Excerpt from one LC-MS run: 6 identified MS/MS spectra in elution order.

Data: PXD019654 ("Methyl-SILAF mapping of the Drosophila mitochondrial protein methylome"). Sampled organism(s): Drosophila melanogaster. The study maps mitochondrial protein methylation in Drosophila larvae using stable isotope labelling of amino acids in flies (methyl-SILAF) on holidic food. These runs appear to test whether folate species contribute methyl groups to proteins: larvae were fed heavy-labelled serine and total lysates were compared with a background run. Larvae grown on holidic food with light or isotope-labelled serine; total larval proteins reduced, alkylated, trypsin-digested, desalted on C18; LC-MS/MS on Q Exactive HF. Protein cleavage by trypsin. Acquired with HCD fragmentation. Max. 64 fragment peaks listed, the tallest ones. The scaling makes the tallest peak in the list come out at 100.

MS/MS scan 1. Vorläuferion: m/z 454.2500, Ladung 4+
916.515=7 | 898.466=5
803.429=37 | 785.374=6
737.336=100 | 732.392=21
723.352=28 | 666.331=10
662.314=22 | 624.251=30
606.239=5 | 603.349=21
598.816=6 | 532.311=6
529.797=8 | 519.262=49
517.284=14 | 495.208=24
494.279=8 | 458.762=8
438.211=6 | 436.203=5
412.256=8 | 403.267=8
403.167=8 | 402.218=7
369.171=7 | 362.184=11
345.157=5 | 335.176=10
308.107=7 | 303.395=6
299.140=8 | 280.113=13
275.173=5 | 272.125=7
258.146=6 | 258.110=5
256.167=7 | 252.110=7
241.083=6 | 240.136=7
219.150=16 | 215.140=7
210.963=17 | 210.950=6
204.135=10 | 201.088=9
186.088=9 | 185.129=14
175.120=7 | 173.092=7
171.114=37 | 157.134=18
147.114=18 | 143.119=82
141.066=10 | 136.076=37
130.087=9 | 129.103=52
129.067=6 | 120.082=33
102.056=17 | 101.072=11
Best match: LKQEQEAALAEAEKQK
Reliability: secure
Peaks accounted for:
101.072  imm(Q)
102.056  imm(E)
129.103  y1-H2O
130.087  y1-NH3
147.114  y1
258.146  y2-NH3
275.173  y2
402.218  y7(2+)
403.267  y3
458.762  y8(2+)
494.279  y9(2+)
529.797  y10(2+)
532.311  y4
603.349  y5
732.392  y6
803.429  y7
898.466  b8
916.515  y8
Looks chimeric with: GGAGFPSGMK (2+), giving b3 186.088, y3 335.176, y5 519.262, y6 666.331, y7 723.352

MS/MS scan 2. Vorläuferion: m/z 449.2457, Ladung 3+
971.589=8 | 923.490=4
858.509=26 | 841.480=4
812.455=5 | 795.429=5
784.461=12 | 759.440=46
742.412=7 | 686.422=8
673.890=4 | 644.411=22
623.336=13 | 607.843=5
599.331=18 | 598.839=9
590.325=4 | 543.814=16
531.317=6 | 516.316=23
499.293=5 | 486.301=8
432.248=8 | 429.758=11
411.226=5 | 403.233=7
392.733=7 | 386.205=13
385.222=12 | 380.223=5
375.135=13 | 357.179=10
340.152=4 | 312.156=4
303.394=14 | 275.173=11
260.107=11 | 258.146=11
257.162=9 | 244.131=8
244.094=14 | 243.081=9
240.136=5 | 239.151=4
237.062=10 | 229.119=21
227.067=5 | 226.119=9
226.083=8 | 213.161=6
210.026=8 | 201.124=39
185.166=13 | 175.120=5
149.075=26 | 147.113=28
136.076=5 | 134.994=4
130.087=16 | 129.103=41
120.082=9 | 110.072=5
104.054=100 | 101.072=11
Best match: MQDLVDKLQQK
Reliability: secure
Peaks accounted for:
101.072  imm(Q)
104.054  imm(M)
129.103  y1-H2O
130.087  y1-NH3
147.113  y1
185.166  internal LV-CO
201.124  internal DL-CO
213.161  internal LV
229.119  internal DL
243.081  b2-NH3
244.094  internal QD
244.131  internal DK
257.162  y2-H2O
258.146  y2-NH3
260.107  b2
275.173  y2
357.179  internal QDL
375.135  b3
380.223  y6(2+)
385.222  y3-H2O
386.205  y3-NH3
403.233  y3
429.758  y7(2+)
486.301  y8(2+)
499.293  y4-NH3
516.316  y4
543.814  y9(2+)
598.839  y10-H2O(2+)
599.331  y10-NH3(2+)
607.843  y10(2+)
644.411  y5
742.412  y6-NH3
759.440  y6
841.480  y7-NH3
858.509  y7
971.589  y8

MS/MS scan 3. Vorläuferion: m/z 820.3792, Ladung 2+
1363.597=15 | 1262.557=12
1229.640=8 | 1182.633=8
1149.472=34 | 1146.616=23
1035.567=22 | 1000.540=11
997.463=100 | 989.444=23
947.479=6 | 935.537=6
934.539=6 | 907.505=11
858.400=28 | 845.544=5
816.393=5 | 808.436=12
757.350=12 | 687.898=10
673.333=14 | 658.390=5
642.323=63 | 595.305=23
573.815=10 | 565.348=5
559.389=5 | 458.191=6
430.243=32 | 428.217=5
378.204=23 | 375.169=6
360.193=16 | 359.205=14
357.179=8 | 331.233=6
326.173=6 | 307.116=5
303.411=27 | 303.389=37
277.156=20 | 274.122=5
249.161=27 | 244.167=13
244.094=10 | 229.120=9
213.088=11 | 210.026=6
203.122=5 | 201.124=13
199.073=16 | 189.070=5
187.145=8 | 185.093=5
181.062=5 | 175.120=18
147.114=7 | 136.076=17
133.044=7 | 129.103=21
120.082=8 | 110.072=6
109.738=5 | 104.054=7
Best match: LYTLC(+57.02)MTDPDAPSR
Reliability: secure
Peaks accounted for:
104.054  imm(M)
133.044  imm(C(cam))
136.076  imm(Y)
175.120  y1
249.161  a2
277.156  b2
359.205  y3
360.193  b3-H2O
375.169  internal TLC(+57.02)
378.204  b3
430.243  y4
642.323  y6
757.350  y7
858.400  y8
989.444  y9
1149.472  y10
1262.557  y11
1363.597  y12
Looks chimeric with: DLNDFGAVNEVYKR (2+), giving b2 229.120, b4 458.191, y4 565.348, y6 808.436, y7 907.505, y9 1035.567, y10 1182.633

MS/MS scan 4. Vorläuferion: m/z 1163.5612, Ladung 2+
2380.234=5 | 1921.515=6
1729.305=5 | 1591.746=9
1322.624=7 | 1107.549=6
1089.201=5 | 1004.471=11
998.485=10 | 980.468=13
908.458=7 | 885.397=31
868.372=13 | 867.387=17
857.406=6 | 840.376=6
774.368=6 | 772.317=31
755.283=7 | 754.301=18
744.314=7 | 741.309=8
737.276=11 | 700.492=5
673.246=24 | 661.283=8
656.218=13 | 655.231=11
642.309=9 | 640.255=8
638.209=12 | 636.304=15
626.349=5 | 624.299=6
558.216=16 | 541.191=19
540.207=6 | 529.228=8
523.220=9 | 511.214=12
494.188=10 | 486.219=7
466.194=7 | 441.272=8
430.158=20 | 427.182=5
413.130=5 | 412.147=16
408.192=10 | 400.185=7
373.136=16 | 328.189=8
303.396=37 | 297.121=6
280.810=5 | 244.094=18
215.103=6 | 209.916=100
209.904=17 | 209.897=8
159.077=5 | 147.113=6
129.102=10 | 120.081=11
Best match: KIWC(+57.02)FGPDGTGPNFILDC(+57.02)TK
Reliability: probable
Peaks accounted for:
120.081  imm(F)
129.102  y1-H2O
147.113  y1
408.192  y3
523.220  y4
636.304  y5
1004.471  b8
1107.549  y9
1591.746  y15

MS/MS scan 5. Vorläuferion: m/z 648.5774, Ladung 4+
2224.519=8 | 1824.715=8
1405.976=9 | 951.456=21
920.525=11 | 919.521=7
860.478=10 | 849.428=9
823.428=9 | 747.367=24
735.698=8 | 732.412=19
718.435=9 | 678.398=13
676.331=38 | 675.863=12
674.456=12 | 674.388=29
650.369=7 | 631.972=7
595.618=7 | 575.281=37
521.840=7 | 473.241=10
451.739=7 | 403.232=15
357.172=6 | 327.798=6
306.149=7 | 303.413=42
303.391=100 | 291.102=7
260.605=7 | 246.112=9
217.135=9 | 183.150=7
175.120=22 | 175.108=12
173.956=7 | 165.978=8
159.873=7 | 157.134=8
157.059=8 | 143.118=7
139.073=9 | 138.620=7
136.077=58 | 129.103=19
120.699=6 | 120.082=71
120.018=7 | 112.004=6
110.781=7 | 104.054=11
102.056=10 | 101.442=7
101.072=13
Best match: KRNLYPFIDMAYQGFATGDIDR
Reliability: probable
Peaks accounted for:
101.072  imm(Q)
104.054  imm(M)
120.082  imm(F)
136.077  imm(Y)
175.120  y1
403.232  y3
473.241  internal PFID
575.281  y5
676.331  y6
747.367  y7
849.428  b14(2+)
919.521  b7
951.456  y9

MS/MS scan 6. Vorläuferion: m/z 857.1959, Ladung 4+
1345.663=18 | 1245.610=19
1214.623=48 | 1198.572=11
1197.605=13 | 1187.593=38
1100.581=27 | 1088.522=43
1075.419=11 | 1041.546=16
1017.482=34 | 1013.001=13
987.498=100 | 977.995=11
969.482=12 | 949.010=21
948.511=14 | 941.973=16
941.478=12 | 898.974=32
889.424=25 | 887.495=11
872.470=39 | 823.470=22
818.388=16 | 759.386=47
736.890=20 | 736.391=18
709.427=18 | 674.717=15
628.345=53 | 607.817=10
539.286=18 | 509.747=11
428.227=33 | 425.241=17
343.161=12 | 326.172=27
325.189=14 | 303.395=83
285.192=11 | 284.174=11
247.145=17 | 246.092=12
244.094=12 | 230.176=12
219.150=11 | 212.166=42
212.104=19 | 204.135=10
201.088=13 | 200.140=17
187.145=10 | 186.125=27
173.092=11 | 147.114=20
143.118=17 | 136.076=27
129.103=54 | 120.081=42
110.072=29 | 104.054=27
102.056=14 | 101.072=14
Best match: VFFHTDAAQAVGKVPLDVNAMNIDLMSISGHK
Reliability: secure
Peaks accounted for:
101.072  imm(Q)
104.054  imm(M)
110.072  imm(H)
120.081  imm(F)
129.103  y1-H2O
147.114  y1
186.125  internal GK
219.150  a2
246.092  internal MN
247.145  b2
284.174  y2
285.192  internal VGK
326.172  internal PLD
343.161  internal NID
425.241  internal VPLD
428.227  y4
539.286  internal PLDVN
607.817  y11(2+)
628.345  y6
736.391  b14(2+)
736.890  b14(2+) iso1
759.386  y7
818.388  b7
872.470  y8
889.424  b8
898.974  b17(2+)
948.511  b18(2+)
949.010  b18(2+) iso1
969.482  y9-H2O
977.995  y18(2+)
987.498  y9
1017.482  b9
1088.522  b10
1100.581  y10
1187.593  b11
1197.605  y11-NH3
1214.623  y11
1345.663  y12